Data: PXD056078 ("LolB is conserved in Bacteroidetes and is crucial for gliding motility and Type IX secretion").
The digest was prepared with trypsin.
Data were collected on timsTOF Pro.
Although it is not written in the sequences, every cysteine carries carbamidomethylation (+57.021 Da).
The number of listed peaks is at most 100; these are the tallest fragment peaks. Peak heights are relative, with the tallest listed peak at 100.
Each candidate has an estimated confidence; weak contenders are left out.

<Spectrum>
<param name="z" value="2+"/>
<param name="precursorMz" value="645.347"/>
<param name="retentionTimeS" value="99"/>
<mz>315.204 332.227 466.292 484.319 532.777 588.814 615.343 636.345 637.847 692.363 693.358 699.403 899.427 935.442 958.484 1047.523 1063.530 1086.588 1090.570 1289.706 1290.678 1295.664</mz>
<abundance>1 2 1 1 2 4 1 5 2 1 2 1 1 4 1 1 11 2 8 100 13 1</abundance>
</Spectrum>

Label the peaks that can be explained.
1289.706 (precursor), 1063.530 (y10), 636.345 (precursor-H2O++), 935.442 (y9), 588.814 (y11++), 1086.588 (b10), 332.227 (y3), 484.319 (b4), 699.403 (b6), 315.204 (y3-NH3), 692.363 (y7), 958.484 (b9)

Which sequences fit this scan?
* LLKENTGSDKGK (prob. 90%)

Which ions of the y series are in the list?
y3, y7, y9, y10 and y11.

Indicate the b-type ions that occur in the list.
b4, b6, b9 and b10.

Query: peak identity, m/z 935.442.
Assignment for m/z 935.442: y9, i.e. the last 9 residues (ENTGSDKGK), charge 1+.